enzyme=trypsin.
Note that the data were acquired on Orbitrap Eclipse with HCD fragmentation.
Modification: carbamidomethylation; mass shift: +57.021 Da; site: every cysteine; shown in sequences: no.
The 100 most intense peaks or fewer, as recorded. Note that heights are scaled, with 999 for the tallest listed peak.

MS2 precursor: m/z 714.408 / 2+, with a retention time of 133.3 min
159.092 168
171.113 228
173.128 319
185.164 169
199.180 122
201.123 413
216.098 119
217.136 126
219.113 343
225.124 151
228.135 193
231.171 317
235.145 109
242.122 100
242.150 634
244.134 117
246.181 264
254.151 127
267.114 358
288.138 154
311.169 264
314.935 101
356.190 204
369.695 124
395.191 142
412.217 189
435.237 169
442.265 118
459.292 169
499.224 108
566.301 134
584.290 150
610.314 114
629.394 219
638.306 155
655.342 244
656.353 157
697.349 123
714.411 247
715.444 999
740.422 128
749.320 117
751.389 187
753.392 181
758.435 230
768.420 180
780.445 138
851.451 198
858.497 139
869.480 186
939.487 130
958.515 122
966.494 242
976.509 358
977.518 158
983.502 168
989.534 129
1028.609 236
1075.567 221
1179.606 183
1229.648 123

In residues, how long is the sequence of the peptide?
The peptide has 13 residues.

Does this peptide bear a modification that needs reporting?
Modifications to report: none.

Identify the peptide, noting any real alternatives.
LQNLDALTNLTVL 99%

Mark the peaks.
231.171,y2
242.150,b2
356.190,b3
655.342,b6
768.420,b7
869.480,b8
983.502,b9
225.124,b2-17
566.301,b5-18
638.306,b6-17
751.389,b7-17
851.451,b8-18
966.494,b9-17
714.411,parent^2
442.265,int. LTNL